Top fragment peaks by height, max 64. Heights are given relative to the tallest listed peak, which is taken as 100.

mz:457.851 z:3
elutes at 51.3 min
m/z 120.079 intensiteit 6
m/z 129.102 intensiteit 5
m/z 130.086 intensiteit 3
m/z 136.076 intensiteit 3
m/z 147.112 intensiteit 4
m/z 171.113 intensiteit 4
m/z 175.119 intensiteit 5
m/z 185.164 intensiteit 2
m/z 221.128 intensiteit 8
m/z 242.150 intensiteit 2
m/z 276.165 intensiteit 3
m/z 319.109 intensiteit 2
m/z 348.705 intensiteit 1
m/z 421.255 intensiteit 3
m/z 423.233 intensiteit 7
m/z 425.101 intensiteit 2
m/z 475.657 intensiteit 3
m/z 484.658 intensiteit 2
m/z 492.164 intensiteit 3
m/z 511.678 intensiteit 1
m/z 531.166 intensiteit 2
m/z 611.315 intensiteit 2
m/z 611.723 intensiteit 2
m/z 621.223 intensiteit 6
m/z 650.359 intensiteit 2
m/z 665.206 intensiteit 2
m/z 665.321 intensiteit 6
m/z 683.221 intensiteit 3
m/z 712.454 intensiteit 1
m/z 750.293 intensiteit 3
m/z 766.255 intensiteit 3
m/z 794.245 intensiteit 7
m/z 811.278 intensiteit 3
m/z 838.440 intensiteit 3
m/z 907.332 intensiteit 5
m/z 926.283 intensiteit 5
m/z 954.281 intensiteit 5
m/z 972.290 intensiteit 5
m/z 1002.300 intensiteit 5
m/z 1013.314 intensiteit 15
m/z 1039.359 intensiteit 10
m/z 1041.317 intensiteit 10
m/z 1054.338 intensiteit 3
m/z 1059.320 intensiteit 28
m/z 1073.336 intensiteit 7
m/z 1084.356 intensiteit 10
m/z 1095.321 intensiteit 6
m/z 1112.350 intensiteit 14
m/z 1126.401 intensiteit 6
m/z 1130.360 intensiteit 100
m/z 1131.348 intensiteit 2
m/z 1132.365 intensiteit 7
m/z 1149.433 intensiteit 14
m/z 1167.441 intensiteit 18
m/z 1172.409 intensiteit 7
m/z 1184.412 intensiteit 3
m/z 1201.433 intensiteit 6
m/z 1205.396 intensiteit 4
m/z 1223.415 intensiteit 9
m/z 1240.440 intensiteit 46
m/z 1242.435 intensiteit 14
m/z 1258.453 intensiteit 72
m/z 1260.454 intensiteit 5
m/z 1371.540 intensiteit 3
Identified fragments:
- 147.112: y1
- 492.164: y8^2
- 1201.433: y10
- 1258.453: y11
- 171.113: b2
- 242.150: b3
- 907.332: b8
- 129.102: y1-18
- 130.086: y1-17
- 1184.412: y10-17
- 1240.440: y11-18
- 1371.540: parent
- 319.109: C(+57.02)SA internal
- 120.079: F immonium
- 136.076: Y immonium
Best candidate: IGAFGYMEC(+57.02)SAK with a calcium ion in place of two protons (+37.947 Da) (unlocalised), probable, 90%

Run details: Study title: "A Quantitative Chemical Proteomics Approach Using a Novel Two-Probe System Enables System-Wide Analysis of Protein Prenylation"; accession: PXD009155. The study's record names Homo sapiens and Mus musculus. Digestion of the proteins employed trypsin. Measured on Q Exactive.